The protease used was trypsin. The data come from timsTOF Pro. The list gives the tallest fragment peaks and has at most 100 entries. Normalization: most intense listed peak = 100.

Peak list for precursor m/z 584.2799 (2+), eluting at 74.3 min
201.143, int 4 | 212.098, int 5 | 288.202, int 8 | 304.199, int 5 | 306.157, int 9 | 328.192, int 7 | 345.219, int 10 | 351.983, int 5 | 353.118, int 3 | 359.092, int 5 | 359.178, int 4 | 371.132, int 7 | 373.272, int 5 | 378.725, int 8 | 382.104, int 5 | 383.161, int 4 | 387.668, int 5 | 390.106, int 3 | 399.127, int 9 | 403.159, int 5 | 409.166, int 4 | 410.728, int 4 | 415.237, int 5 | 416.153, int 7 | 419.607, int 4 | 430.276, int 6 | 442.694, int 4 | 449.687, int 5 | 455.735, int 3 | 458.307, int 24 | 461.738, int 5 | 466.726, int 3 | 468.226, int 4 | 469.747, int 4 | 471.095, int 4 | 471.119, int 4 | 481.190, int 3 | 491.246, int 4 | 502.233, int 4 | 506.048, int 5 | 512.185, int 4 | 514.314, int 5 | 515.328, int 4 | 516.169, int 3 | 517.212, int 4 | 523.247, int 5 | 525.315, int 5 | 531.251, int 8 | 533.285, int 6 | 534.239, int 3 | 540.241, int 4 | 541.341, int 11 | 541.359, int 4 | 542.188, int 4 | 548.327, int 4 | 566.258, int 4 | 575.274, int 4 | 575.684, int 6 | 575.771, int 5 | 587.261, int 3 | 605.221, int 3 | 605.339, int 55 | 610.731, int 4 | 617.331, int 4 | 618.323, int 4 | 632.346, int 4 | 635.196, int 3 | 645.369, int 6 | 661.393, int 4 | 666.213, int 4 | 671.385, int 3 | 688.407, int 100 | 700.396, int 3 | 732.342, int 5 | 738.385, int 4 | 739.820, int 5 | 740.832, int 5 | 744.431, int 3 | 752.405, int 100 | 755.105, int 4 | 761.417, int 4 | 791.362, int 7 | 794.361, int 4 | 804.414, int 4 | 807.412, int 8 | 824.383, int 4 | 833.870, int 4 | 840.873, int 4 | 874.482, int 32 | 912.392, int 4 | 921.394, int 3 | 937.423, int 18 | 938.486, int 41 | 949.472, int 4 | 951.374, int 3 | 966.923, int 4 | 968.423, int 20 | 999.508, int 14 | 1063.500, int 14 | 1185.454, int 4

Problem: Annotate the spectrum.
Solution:
y2 +LR: 288.202
y3 +G: 345.219
y4 +L: 458.307
y5 +M[+15.9949]: 605.339
y6 +F: 752.405
y7 +W: 938.486
y7^2: 469.747
b3 +NDW: 416.153
y3-17: 328.192
y5-64: 541.341
y6-64: 688.407
y7-64: 874.482
b3-17: 399.127
precursor-18^2: 575.274
precursor-17^2: 575.771
int WFM[+15.9949]: 481.190

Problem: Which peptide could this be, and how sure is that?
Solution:
1. NDWFM[+15.9949]LGLR - confident, 99%